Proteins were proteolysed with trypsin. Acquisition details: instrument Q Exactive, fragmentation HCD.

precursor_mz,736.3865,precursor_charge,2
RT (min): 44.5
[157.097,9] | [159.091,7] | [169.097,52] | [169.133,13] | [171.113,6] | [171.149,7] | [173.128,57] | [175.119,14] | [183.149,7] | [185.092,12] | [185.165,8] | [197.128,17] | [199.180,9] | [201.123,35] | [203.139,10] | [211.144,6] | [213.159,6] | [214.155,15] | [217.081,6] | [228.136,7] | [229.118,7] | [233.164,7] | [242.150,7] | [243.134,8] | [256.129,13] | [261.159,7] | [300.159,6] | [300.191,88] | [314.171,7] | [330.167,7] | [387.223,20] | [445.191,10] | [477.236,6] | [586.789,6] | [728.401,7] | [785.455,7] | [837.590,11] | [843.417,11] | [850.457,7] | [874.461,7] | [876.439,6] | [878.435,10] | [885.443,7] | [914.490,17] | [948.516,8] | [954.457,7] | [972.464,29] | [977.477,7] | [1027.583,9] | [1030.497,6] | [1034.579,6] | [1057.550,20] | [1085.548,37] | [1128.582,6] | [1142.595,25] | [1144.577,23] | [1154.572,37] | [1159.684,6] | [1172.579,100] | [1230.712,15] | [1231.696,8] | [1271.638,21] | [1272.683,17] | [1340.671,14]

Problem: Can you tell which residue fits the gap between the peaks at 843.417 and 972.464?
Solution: The interval measures 129.047 and matches glutamate (E), residue mass 129.043.

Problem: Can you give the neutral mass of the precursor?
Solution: Neutral mass: 1470.758 Da; formula: (m/z − 1.00728) × 2.

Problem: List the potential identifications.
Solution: SLEDIERELSPAI (high, 99%)

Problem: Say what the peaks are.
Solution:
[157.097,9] [internal SP-28] | [159.091,7] [none] | [169.097,52] [internal PA] | [169.133,13] [none] | [171.113,6] [none] | [171.149,7] [none] | [173.128,57] [a2] | [175.119,14] [none] | [183.149,7] [none] | [185.092,12] [internal SP] | [185.165,8] [none] | [197.128,17] [none] | [199.180,9] [none] | [201.123,35] [b2] | [203.139,10] [y2] | [211.144,6] [none] | [213.159,6] [none] | [214.155,15] [none] | [217.081,6] [none] | [228.136,7] [none] | [229.118,7] [internal DI] | [233.164,7] [none] | [242.150,7] [none] | [243.134,8] [internal LE] | [256.129,13] [internal SPA] | [261.159,7] [none] | [300.159,6] [none] | [300.191,88] [y3] | [314.171,7] [none] | [330.167,7] [b3] | [387.223,20] [y4] | [445.191,10] [b4] | [477.236,6] [none] | [586.789,6] [b10^2+] | [728.401,7] [none] | [785.455,7] [y7] | [837.590,11] [none] | [843.417,11] [b7] | [850.457,7] [none] | [874.461,7] [none] | [876.439,6] [none] | [878.435,10] [none] | [885.443,7] [none] | [914.490,17] [y8] | [948.516,8] [none] | [954.457,7] [b8-18] | [972.464,29] [b8] | [977.477,7] [none] | [1027.583,9] [y9] | [1030.497,6] [none] | [1034.579,6] [none] | [1057.550,20] [a9] | [1085.548,37] [b9] | [1128.582,6] [none] | [1142.595,25] [y10] | [1144.577,23] [a10] | [1154.572,37] [b10-18] | [1159.684,6] [none] | [1172.579,100] [b10] | [1230.712,15] [none] | [1231.696,8] [none] | [1271.638,21] [y11] | [1272.683,17] [none] | [1340.671,14] [b12]